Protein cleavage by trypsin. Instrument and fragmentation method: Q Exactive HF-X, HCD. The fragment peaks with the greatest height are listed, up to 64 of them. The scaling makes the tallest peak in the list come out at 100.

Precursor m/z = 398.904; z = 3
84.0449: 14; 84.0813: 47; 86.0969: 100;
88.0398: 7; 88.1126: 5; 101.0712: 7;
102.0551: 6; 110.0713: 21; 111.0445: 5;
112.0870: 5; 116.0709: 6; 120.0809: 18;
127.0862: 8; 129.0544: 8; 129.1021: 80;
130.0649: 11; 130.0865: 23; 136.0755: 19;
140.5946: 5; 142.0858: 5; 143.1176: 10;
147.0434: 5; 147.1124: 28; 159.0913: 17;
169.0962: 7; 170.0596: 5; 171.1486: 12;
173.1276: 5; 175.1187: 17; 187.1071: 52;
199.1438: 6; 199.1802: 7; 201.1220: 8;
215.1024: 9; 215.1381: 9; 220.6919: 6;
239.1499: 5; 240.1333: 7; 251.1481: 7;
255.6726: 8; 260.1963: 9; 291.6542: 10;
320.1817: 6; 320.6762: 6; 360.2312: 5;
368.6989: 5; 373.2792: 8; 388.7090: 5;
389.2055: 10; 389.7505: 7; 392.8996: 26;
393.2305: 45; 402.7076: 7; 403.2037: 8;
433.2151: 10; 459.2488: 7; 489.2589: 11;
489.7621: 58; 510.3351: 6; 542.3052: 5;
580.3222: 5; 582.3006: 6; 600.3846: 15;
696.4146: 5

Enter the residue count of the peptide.
Residue count: 9.

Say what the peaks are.
- y1 +K, 147.1124
- y2 +L, 260.1963
- y3 +L, 373.2792
- y4 +H, 510.3351
- y4(2+), 255.6726
- y5 +W, 696.4146
- y1-18, 129.1021
- y1-17, 130.0865
- b2-18, 239.1499
- b2-17, 240.1333
- b2-18(2+), 120.0809
- b6-18(2+), 402.7076
- b6-17(2+), 403.2037
- b7-18(2+), 459.2488
- a1, 101.0712
- prec-18(3+), 392.8996
- prec-17(3+), 393.2305
- immonium E-18, 84.0449
- immonium K-17, 84.0813
- immonium L/I, 86.0969
- immonium E, 102.0551
- immonium H, 110.0713
- immonium W, 159.0913

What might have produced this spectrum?
QKEIWHLLK (prob. 98%)

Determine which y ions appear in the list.
y1, y2, y3, y4 and y5.

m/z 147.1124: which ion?
The ion at m/z 147.1124 is y1, corresponding to the last residue (K), charge 1+.